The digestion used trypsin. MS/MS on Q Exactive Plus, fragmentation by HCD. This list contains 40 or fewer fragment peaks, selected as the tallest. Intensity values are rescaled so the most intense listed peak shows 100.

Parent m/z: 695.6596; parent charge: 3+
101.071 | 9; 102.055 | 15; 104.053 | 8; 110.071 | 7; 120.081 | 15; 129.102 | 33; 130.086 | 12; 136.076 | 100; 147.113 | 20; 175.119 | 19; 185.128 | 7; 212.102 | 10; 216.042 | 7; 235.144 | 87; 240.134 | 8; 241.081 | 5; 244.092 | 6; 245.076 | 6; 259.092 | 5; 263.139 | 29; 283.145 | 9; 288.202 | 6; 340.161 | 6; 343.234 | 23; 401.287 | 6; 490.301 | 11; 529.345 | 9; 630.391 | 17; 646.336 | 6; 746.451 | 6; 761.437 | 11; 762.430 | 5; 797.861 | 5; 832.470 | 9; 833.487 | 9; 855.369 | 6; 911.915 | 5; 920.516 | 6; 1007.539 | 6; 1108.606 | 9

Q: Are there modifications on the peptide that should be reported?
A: Yes, this peptide has phosphorylation on Y7.

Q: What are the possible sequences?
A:
1. YVLDDQY[Phospho]TSSSGAKFPVK [probable]
2. YVLDDQYT[Phospho]SSSGAKFPVK [unlikely]

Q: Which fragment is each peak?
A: [(147.11, "y1"), (343.23, "y3"), (490.30, "y4"), (746.45, "y7"), (833.49, "y8"), (920.52, "y9"), (1108.61, "y11"), (797.86, "y14^2+"), (855.37, "y15^2+"), (911.92, "y16^2+"), (263.14, "b2"), (129.10, "y1-H2O"), (130.09, "y1-NH3"), (235.14, "a2"), (244.09, "internal DQ"), (101.07, "Q immonium"), (120.08, "F immonium"), (136.08, "Y immonium"), (216.04, "Y(ph) immonium")]

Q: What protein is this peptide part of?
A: Tyrosine-protein kinase Tec (TEC, P42680), residues 513 to 530.

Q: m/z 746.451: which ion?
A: The identity of the m/z 746.451 peak is y7: the last 7 residues (GAKFPVK), charge 1+.

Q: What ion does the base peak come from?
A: m/z 136.076 is due to Y immonium, that is, the immonium ion of tyrosine.